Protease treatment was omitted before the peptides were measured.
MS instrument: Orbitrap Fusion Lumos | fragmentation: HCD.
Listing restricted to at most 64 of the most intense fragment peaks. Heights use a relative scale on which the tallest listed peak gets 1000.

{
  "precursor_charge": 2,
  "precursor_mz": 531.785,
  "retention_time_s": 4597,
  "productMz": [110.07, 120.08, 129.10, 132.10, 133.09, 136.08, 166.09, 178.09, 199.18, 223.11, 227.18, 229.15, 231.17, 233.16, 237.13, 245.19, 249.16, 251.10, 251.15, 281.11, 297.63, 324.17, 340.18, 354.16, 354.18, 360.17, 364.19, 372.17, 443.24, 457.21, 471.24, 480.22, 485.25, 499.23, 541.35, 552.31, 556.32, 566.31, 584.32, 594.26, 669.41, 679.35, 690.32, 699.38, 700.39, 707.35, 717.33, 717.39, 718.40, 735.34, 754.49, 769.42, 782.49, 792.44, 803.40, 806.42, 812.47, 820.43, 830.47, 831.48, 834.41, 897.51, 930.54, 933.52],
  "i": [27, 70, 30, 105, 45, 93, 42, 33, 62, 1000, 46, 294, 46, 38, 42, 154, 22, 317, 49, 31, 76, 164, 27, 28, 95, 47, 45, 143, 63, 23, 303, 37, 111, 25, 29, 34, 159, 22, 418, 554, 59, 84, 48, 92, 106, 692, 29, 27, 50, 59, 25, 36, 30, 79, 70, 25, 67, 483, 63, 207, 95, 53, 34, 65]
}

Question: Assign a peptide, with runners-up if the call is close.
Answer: SYLFSHVPL
Match confidence: 99%

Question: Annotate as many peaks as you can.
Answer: 110.07 is immonium H; 120.08 is immonium F; 132.10 is y1; 136.08 is immonium Y; 223.11 is a2; 229.15 is y2; 251.10 is b2; 324.17 is internal SHV; 354.16 is internal FSH-H2O; 364.19 is b3; 372.17 is internal FSH; 471.24 is internal FSHV; 485.25 is internal LFSH; 552.31 is y5; 699.38 is y6; 707.35 is a6; 717.33 is b6-H2O; 735.34 is b6; 806.42 is a7; 812.47 is y7; 834.41 is b7

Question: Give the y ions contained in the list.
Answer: y1, y2, y5, y6 and y7.

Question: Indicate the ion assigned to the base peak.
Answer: The identity of the m/z 223.11 peak is a2: the first 2 residues (SY), charge 1+, minus CO.

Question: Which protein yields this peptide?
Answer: Ribose-phosphate pyrophosphokinase 1 (PRPS1, P60891), residues 310 to 318; number of other genes with the same peptide: 2.

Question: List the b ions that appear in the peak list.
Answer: b2, b3, b6 and b7.